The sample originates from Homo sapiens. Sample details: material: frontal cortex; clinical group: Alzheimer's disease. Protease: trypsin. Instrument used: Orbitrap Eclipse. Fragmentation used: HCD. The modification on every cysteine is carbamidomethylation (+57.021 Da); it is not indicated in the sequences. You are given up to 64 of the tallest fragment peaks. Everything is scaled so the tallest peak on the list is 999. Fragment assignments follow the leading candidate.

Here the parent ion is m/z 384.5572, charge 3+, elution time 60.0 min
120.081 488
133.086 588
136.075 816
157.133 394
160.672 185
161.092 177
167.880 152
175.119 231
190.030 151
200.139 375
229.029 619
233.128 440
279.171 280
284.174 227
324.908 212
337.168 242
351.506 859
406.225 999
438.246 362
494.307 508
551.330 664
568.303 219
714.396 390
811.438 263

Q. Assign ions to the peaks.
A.
- imm. Y, 136.08
- a2, 200.14
- y2, 284.17
- y7(2+), 406.23
- y4, 438.25
- y5, 551.33
- y6, 714.40
- y7, 811.44

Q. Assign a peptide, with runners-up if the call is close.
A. NLLPYLGPHK
Chance of being right: 0.99

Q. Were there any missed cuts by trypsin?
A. The peptide contains none.

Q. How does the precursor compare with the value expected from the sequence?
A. Calculated m/z: 384.5572; error: -0.1 ppm.

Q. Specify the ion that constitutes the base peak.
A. The peak at m/z 406.225 is y7(2+): the last 7 residues (PYLGPHK), charge 2+.